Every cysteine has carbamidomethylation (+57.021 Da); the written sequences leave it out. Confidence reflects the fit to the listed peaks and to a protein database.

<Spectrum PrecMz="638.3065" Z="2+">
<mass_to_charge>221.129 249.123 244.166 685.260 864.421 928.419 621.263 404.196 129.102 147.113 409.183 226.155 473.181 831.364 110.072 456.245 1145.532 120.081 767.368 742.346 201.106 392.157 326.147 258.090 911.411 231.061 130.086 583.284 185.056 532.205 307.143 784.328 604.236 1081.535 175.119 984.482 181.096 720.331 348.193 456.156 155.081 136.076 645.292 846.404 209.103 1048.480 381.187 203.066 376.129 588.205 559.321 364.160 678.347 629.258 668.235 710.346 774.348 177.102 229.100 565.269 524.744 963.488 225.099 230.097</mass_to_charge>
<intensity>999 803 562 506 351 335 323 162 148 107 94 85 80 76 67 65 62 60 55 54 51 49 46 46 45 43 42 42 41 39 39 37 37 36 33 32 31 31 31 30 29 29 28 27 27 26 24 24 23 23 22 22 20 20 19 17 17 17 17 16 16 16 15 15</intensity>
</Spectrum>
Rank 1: TFVPGGNM[Oxidation]PDPK
Confidence: confident, 99%
Other possibilities: none
Calculated mass: 1274.5965 Da
Precursor mass error: +1.5 ppm
Share of listed intensity explained: 63%
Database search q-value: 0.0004
Species: Spodoptera frugiperda
Observed mass: 1274.598 Da
Residues the ladder does not order: T1-F2, G6-M8, P9-D10
Peak assignments: a2 (221.129), b2 (249.123), y2 (244.166), y9-CH4SO (864.421), y9 (928.419), y1-H2O (129.102), y1 (147.113), y2-H2O (226.155), internal PGGNM[Oxidation] (473.181), y8 (831.364), y4 (456.245), imm F (120.081), y8-CH4SO (767.368), internal PGGN (326.147), y1-NH3 (130.086), b3 (348.193), internal PG (155.081), internal GGNM[Oxidation] (376.129), y7-CH4SO (710.346), y7 (774.348), y10-CH4SO (963.488)

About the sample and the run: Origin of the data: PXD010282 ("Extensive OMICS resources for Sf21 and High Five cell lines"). Species listed for the study: Spodoptera frugiperda and Trichoplusia ni. Recorded for this sample: strain: Sf21; material: cells; extract: tryptic peptides, high pH reversed-phase prefractionated; method: MaxQuant Andromeda peak list, HCD FTMS. Protease: trypsin. Multiply charged fragments may be listed at their singly charged m/z, since the data were charge-deconvoluted.